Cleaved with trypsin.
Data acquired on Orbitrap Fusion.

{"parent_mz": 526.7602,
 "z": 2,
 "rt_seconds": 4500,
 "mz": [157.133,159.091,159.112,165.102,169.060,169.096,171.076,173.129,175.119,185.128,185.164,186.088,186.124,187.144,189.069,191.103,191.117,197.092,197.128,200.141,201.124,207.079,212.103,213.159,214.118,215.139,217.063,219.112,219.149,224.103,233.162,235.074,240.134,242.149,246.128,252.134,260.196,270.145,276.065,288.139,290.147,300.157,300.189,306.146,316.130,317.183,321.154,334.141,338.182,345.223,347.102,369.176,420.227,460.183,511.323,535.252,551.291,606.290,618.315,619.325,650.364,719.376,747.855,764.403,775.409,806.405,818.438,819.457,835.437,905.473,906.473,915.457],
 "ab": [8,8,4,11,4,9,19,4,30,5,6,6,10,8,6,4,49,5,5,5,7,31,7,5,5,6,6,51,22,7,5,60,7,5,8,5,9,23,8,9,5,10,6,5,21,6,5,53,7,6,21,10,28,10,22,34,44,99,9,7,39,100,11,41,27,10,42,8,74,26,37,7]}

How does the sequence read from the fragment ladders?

The precursor has m/z 526.7602 and charge 2+, which gives a neutral mass of 1051.506 Da.

Reading from the C-terminal end, the y series starts at water plus a proton (19.018):
y2 260.196: +241.178 = a gap that fits K + L/I (order open)
y3 420.227: +160.031 = C(+57.02)
y4 535.252: +115.025 = D
y5 606.290: +71.038 = A
y6 719.376: +113.086 = L/I
y7 818.438: +99.062 = V
y8 905.473: +87.035 = S
Remaining mass between the last y ion and MH+: 147.04 = M(+15.99)

b series (read from the N-terminus; start 1.007, a proton):
b2 235.074: +234.067 = a gap that fits M(+15.99) + S (order open)
b3 334.141: +99.067 = V

Putting the steps together: M(ox)SVLADC(cam)[241.178 Da]. This is not a full sequence. Leu and Ile weigh the same, so both are written L.

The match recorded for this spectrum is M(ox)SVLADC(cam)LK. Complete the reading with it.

The gap of 241.178 is LK, calculated 241.179.
Total: 1051.504 Da calculated, 1051.506 Da from the precursor.

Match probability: 99%
Assigned peaks: 260.196 y2, 420.227 y3, 535.252 y4, 606.290 y5, 719.376 y6, 818.438 y7, 905.473 y8, 235.074 b2, 334.141 b3, 171.076 b2-CH4SO, 217.063 b2-H2O, 270.145 b3-CH4SO, 316.130 b3-H2O, 207.079 a2, 306.146 a3, 300.157 int(LAD), 300.189 int(SVL), 347.102 int(ADC(cam)), 460.183 int(LADC(cam))